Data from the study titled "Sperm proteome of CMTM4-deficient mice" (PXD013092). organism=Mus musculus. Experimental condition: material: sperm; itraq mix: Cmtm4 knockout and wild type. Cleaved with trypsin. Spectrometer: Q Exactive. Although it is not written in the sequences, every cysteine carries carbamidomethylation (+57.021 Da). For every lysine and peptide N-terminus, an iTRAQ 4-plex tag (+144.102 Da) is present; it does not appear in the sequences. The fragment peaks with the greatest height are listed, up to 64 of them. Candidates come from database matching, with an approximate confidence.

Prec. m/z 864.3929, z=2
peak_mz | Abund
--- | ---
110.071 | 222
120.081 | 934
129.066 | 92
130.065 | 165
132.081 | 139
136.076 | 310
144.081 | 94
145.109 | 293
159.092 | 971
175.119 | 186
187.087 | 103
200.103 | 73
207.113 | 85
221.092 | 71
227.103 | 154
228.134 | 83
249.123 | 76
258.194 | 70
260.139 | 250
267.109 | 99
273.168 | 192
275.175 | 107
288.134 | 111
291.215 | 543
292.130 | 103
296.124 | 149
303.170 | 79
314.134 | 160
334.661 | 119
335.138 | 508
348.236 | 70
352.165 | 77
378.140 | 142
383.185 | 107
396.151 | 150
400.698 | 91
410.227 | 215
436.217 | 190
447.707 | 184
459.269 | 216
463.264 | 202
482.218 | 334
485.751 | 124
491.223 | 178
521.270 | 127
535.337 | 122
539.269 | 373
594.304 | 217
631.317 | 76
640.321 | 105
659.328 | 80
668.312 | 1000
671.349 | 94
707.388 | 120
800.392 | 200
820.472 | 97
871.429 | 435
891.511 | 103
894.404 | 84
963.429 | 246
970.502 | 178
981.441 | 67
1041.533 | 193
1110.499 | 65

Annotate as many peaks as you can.
352.165 (y2) | 963.429 (y7) | 273.168 (b1) | 410.227 (b2) | 539.269 (b3) | 668.312 (b4) | 894.404 (b6) | 447.707 (b6++) | 981.441 (b7) | 491.223 (b7++) | 482.218 (b7-H2O++) | 1110.499 (b8-H2O) | 640.321 (a4) | 227.103 (internal-EP) | 249.123 (internal-FT) | 260.139 (internal-TW-CO) | 267.109 (internal-HE) | 288.134 (internal-TW) | 296.124 (internal-PES-H2O) | 314.134 (internal-PES) | 378.140 (internal-HEE-H2O) | 396.151 (internal-HEE) | 110.071 (Imm-H) | 120.081 (Imm-F) | 159.092 (Imm-W) | 145.109 (intact tag)

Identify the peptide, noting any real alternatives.
QHEEPESFFTWF [0.99]